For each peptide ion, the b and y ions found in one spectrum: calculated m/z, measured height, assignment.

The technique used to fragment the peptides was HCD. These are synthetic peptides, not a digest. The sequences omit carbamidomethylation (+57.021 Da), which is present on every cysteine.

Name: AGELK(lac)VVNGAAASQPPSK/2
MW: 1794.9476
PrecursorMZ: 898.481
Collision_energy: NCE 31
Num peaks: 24
129.0659 9 b2
147.1128 10 y1
258.1085 18 b3
331.1976 6 y3
371.1925 9 b4
428.2504 100 y4
506.2771 3 b10²⁺
514.2620 2 y11²⁺
556.3090 4 y5
571.3086 33 b5
643.3409 13 y6
670.3770 10 b6
713.3884 1 y14²⁺
714.3781 7 y7
733.3859 1 b15²⁺
785.4152 8 y8
825.4283 4 b17²⁺
834.4518 3 y16²⁺
856.4523 12 y9
913.4738 11 y10
1027.5167 23 y11
1082.5841 2 b11
1126.5851 22 y12
1225.6536 7 y13

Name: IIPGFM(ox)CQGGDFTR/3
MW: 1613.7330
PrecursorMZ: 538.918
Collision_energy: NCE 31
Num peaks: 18
175.1190 39 y1
227.1754 51 b2
276.1666 17 y2
298.1454 7 y5²⁺
381.2496 1 b4
423.2350 68 y3
470.7007 4 y8²⁺
528.3181 2 b5
538.2620 32 y4
595.2834 36 y5
646.2634 4 y11²⁺
652.3049 100 y6
675.3535 3 b6
780.3635 21 y7
940.3942 1 y8
1077.4856 1 b10
1087.4296 1 y9
1291.5194 2 y11

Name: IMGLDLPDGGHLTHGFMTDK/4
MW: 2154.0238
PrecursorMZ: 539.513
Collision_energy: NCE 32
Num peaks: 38
147.1128 13 y1
245.1318 19 b2
262.1397 10 y2
302.1533 13 b3
363.1874 12 y3
396.1940 2 y10³⁺
415.2374 1 b4
418.1920 7 y7²⁺
434.2083 3 y12³⁺
468.7158 2 y8²⁺
494.2279 7 y4
504.9015 22 y14³⁺
525.2579 1 y9²⁺
530.2643 6 b5
542.5962 2 y15³⁺
593.7873 4 y10²⁺
631.9711 1 b18³⁺
641.2963 5 y5
643.3484 1 b6
650.8088 20 y12²⁺
670.3134 1 b19³⁺
698.3178 10 y6
708.3223 18 y13²⁺
756.8486 100 y14²⁺
813.3907 14 y15²⁺
835.3767 11 y7
870.9041 13 y16²⁺
927.4462 3 y17²⁺
936.4244 11 y8
947.4529 1 b18²⁺
955.9569 6 y18²⁺
1021.4772 1 y19²⁺
1049.5084 6 y9
1186.5674 1 y10
1243.5889 1 y11
1300.6102 2 y12
1415.6372 1 y13
1512.6899 1 y14

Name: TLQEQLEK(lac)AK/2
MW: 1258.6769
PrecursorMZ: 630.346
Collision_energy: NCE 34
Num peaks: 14
147.1128 24 y1
215.1390 52 b2
218.1499 31 y2
330.7000 2 y5²⁺
343.1976 20 b3
418.2660 64 y3
472.2402 8 b4
523.2798 4 y8²⁺
547.3086 71 y4
600.2988 3 b5
660.3926 69 y5
788.4512 54 y6
917.4938 100 y7
1045.5524 91 y8

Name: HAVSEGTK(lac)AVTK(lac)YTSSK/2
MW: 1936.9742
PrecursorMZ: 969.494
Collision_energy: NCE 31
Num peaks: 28
147.1128 8 y1
209.1033 100 b2
234.1448 5 y2
308.1717 35 b3
321.1768 25 y3
395.2037 29 b4
422.2245 27 y4
524.2463 17 b5
581.2678 21 b6
585.2878 25 y5
682.3155 16 b7
772.3961 5 y13²⁺
785.4039 3 y6
815.9122 6 y14²⁺
882.4316 24 b8
886.4517 5 y7
953.4687 9 b9
1052.5371 23 b10
1056.5571 6 y9
1256.6732 3 y10
1353.7009 6 b12
1357.7209 4 y11
1414.7424 21 y12
1516.7642 2 b13
1543.7850 8 y13
1630.8170 26 y14
1704.8439 5 b15
1729.8854 17 y15

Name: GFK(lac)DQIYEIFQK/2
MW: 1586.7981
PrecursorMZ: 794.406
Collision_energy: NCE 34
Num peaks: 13
147.1128 30 y1
205.0972 27 b2
275.1714 28 y2
405.2133 63 b3
422.2398 100 y3
520.2402 18 b4
535.3239 53 y4
664.3665 39 y5
827.4298 66 y6
940.5139 31 y7
1068.5724 20 y8
1166.5729 11 b9
1183.5994 49 y9

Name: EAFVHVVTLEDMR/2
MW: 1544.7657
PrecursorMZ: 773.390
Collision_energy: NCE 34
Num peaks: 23
175.1190 19 y1
201.0870 31 b2
306.1594 100 y2
348.1554 31 b3
421.1864 7 y3
447.2238 4 b4
550.2289 4 y4
550.2819 24 y9²⁺
584.2827 32 b5
599.8161 4 y10²⁺
663.3130 8 y5
673.3503 2 y11²⁺
683.3511 19 b6
708.8688 2 y12²⁺
764.3607 41 y6
782.4196 7 b7
863.4291 96 y7
962.4976 78 y8
996.5513 2 b9
1099.5564 79 y9
1198.6249 14 y10
1240.6208 5 b11
1345.6932 3 y11

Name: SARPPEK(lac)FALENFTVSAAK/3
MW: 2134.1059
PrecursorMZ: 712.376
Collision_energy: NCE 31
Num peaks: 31
145.0972 1 y3²⁺
147.1128 100 y1
159.0764 8 b2
206.6188 1 b4²⁺
218.1499 39 y2
289.1870 7 y3
362.2054 1 y7²⁺
376.2191 41 y4
412.2303 11 b4
419.7245 19 b7²⁺
475.2875 11 y5
493.2587 47 b8²⁺
528.7773 27 b9²⁺
576.3351 23 y6
585.3193 11 b10²⁺
638.3256 19 b6
649.8406 9 b11²⁺
706.8621 1 b12²⁺
837.4465 21 y8
838.4418 25 b7
910.9751 8 y16²⁺
959.4889 4 b17²⁺
966.4891 22 y9
985.5101 13 b8
1056.5472 22 b9
1079.5731 26 y10
1150.6102 12 y11
1169.6313 6 b10
1297.6787 3 y12
1298.6740 2 b11
1412.7168 1 b12

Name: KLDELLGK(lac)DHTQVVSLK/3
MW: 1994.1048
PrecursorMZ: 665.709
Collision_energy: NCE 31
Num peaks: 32
147.1128 100 y1
242.1863 15 b2
260.1969 38 y2
300.1736 10 b5²⁺
347.2289 29 y3
357.2133 26 b3
446.2973 14 y4
456.2691 37 y8²⁺
513.7825 20 y9²⁺
545.3657 4 y5
599.3399 19 b5
611.3273 25 b10²⁺
613.8406 6 y10²⁺
642.3513 47 y11²⁺
661.8512 5 b11²⁺
673.4243 5 y6
698.8934 30 y12²⁺
712.4240 4 b6
725.8804 10 b12²⁺
755.4354 18 y13²⁺
774.4720 34 y7
775.4147 25 b13²⁺
824.9489 7 b14²⁺
868.4649 24 b15²⁺
877.4702 33 y15²⁺
911.5309 7 y8
925.0069 1 b16²⁺
934.0122 31 y16²⁺
969.5615 3 b8
1026.5579 20 y9
1084.5885 10 b9
1283.6954 32 y11